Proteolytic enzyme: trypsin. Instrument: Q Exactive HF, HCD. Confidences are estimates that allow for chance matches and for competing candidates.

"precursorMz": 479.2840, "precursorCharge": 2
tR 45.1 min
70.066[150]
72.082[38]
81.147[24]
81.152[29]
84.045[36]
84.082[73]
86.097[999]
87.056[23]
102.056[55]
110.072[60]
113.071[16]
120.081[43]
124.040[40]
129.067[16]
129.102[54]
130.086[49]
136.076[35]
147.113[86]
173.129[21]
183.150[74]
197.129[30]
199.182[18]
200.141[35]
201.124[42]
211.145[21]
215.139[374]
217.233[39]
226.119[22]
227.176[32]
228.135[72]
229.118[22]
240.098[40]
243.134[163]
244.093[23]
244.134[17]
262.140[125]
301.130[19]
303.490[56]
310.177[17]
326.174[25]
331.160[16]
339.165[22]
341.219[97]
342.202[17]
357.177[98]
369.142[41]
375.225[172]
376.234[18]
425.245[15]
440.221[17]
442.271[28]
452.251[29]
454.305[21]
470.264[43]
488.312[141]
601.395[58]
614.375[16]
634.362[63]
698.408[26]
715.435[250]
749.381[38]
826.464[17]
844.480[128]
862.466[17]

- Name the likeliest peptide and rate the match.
  LENLLLDK 0.99

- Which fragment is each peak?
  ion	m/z
E-H2O immonium	84.05
K-NH3 immonium	84.08
L/I immonium	86.10
N immonium	87.06
E immonium	102.06
y(1)-H2O	129.10
y(1)-NH3	130.09
y(1)	147.11
internal LL-CO	199.18
internal NL-CO	200.14
internal LD-CO	201.12
a(2)	215.14
internal LL	227.18
internal NL	228.14
internal LD	229.12
b(2)	243.13
internal EN	244.09
y(2)-H2O	244.13
y(2)	262.14
b(3)-H2O	339.17
internal NLL	341.22
internal LLD	342.20
b(3)	357.18
y(3)	375.23
b(4)-H2O	452.25
internal NLLL	454.31
b(4)	470.26
y(4)	488.31
y(5)	601.40
y(6)-NH3	698.41
y(6)	715.44
y(7)-H2O	826.46
y(7)	844.48